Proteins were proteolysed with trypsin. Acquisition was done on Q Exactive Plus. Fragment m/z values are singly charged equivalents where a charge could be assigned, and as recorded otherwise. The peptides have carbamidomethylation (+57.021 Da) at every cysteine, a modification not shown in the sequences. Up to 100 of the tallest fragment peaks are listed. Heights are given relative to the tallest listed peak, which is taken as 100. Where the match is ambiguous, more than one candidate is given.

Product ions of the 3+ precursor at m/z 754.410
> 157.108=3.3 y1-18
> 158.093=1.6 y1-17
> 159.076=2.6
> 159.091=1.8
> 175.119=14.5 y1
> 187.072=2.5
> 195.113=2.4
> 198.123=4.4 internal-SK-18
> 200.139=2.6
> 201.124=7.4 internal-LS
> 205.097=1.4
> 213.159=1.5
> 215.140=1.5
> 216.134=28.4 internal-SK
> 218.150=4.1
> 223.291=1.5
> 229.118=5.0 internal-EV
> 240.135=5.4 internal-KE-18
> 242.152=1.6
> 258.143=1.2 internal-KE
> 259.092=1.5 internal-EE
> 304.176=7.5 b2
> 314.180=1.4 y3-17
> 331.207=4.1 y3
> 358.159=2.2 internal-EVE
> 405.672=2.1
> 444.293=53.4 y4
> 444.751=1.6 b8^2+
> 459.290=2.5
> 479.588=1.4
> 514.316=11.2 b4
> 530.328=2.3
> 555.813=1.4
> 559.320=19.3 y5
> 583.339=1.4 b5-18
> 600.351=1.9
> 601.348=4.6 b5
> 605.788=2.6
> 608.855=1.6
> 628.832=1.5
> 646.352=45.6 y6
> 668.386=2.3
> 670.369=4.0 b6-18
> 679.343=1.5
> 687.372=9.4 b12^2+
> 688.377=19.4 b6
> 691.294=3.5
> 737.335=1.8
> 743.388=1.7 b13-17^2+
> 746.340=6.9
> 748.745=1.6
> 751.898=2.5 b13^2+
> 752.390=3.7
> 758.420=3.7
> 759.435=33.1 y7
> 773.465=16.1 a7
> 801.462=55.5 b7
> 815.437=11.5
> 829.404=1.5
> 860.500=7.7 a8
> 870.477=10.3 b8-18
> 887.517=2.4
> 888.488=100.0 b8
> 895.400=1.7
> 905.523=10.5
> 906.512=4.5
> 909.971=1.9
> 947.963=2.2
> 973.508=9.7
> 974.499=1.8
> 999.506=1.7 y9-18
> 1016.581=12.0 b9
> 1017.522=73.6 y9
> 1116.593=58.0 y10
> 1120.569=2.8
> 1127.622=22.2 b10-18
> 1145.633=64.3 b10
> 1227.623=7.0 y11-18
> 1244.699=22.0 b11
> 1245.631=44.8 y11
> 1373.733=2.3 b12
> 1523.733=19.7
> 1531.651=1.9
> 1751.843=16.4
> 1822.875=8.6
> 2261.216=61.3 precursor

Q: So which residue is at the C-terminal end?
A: Arginine, R.

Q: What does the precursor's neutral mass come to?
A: The expression (m/z − 1.00728) × 3 evaluates to 2260.208 Da.

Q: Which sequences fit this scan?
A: {"RFPLSSLSKEVEELSDLGVR": "99%"}

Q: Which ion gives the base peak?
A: m/z 888.488 is identified as b8, representing the first 8 residues (RFPLSSLS), charge 1+.

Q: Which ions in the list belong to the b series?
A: b2, b4, b5, b6, b7, b8, b9, b10, b11, b12 and b13.